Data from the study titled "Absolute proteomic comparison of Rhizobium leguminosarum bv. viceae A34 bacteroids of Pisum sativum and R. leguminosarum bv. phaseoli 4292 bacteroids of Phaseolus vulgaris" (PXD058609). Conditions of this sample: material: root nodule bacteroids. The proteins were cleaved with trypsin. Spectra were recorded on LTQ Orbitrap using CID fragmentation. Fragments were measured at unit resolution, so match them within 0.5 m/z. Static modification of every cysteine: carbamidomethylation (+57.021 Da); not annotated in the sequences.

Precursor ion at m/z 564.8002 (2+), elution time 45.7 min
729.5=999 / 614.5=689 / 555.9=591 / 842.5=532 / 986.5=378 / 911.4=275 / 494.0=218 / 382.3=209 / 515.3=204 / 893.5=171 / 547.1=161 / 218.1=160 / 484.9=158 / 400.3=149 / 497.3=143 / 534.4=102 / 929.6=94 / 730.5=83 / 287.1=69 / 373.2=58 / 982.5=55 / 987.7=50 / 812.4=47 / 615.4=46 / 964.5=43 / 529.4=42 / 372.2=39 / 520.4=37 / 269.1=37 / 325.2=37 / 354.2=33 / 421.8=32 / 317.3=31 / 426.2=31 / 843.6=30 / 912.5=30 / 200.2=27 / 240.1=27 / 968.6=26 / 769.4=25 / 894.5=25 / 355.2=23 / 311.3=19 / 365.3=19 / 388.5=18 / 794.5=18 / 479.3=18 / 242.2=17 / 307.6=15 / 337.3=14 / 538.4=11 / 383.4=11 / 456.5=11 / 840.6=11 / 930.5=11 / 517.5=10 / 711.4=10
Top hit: AAGSLDPEAVAK
Certainty: very strong, 99%
Molecular formula: C48H81N13O18
Monoisotopic mass: 1127.5823 Da
Intensity explained: 88%
Bonds covered: 9 of 11
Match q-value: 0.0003
Observed mass: 1127.586 Da
Order taken from the database: P7-A9
Interpreted peaks: 218.1: y2, 269.1: b4-H2O, 287.1: b4, 317.3: y3, 372.2: a5, 382.3: b5-H2O, 383.4: b5-H2O iso1, 400.3: b5, 421.8: y8^2, 484.9: y10-H2O^2, 494.0: y10^2, 497.3: b6-H2O, 515.3: b6, 529.4: y11^2, 555.9: prec-H2O^2, 614.5: y6, 615.4: y6 iso1, 729.5: y7, 730.5: y7 iso1, 812.4: b9, 842.5: y8, 843.6: y8 iso1, 893.5: b10-H2O, 894.5: b10-H2O iso1, 911.4: b10, 929.6: y9, 930.5: y9 iso1, 964.5: b11-H2O, 968.6: y10-H2O, 982.5: b11, 986.5: y10, 987.7: y10 iso1